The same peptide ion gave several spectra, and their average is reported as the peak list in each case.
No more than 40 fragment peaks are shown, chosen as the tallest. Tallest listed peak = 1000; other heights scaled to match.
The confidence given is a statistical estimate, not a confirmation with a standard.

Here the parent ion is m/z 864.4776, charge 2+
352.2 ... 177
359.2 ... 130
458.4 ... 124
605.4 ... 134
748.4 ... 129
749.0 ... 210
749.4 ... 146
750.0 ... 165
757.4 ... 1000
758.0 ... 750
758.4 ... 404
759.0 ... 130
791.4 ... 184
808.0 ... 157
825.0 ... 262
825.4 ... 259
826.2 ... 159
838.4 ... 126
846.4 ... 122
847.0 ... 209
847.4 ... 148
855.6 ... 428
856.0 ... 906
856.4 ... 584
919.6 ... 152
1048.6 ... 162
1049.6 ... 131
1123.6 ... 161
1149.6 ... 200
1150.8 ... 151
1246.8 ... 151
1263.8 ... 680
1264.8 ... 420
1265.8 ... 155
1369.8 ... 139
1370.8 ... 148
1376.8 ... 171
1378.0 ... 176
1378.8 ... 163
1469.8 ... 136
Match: LTHLNTEQWFVVLK
Reliability: 99%
Formula: C82H126N20O21
Share of listed intensity explained: 54%
Backbone bonds with an ion: 10 of 13
Stretches of unproven order: Q8-W9, V12-K14
Fragment annotation: {"352.2": "b3", "359.2": "y3", "458.4": "y4", "605.4": "y5", "748.4": "y12-H2O²⁺", "757.4": "y12²⁺", "791.4": "b7-H2O or y6", "808.0": "y13²⁺", "855.6": "precursor-H2O²⁺", "856.4": "precursor-NH3²⁺", "919.6": "y7", "1048.6": "y8", "1049.6": "y8+i", "1123.6": "b9", "1149.6": "y9", "1263.8": "y10", "1264.8": "y10+i", "1369.8": "b11", "1370.8": "b11+i", "1376.8": "y11", "1378.0": "y11+i"}

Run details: This one is from Danio rerio. MS/MS fragmentation: CID. The fragment scans are low resolution (about ±0.5 m/z).